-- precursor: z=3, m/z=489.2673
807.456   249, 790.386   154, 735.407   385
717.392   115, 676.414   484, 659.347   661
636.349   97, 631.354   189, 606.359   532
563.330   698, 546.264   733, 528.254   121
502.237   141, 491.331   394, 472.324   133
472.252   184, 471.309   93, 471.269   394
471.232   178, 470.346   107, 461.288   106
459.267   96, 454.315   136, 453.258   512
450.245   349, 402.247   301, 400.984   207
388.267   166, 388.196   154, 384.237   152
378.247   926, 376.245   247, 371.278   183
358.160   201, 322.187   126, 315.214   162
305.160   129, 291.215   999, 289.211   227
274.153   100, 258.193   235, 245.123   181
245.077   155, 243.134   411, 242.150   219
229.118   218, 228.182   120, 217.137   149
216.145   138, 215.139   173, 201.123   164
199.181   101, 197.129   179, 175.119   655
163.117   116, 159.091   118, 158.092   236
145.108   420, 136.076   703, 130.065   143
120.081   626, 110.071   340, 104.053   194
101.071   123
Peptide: [+144.1021]-ENTGLMLLQFR - high, 99%
PTMs: an iTRAQ 4-plex tag on the N-terminus
Elemental formula: C62[13C]3H108N17[15N]O18S
Share of listed intensity explained: 37%
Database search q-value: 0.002
Neutral mass: 1464.780 Da
Fragment ions:
101.071 immonium Q
104.053 immonium M
120.081 immonium F
145.108 tag ion
158.092 y1-NH3
175.119 y1
274.153 b1
305.160 y2-NH3
322.187 y2
388.196 b2
450.245 y3
471.232 b3-H2O
528.254 b4-H2O
546.264 b4
563.330 y4
631.354 a5
659.347 b5
676.414 y5
790.386 b6
807.456 y6

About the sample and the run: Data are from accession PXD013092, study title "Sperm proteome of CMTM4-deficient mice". Organism: Mus musculus. Enzyme used for proteolysis: trypsin. Instrument of acquisition: Q Exactive.